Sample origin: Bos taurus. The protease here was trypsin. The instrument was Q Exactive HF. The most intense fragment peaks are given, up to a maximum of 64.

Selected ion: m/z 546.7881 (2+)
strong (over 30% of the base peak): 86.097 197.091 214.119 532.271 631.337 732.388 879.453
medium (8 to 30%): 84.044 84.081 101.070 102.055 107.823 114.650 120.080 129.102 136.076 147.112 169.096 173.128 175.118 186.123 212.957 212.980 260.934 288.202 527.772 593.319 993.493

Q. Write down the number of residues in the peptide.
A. It has 9 residues.

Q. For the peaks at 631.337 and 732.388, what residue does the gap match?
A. Difference 101.051, in line with threonine (T) (residue mass 101.048).

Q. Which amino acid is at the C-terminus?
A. R = arginine.

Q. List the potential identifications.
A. VNFTVDQ[Deamidated]IR - confident, 98%

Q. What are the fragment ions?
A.
175.118,y1
288.202,y2
532.271,y4
631.337,y5
732.388,y6
879.453,y7
993.493,y8
214.119,b2
197.091,b2-17
186.123,a2
86.097,imm. L/I
120.080,imm. F

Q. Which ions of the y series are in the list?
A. y1, y2, y4, y5, y6, y7 and y8.

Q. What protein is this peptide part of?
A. Elongation factor 2 (EEF2, Q3SYU2), residues 2 to 10.

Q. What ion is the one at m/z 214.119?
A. Peak at m/z 214.119, assigned b2: the first 2 residues (VN), charge 1+.

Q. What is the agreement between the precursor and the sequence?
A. The error is +0.5 ppm, given a calculated m/z of 546.7878.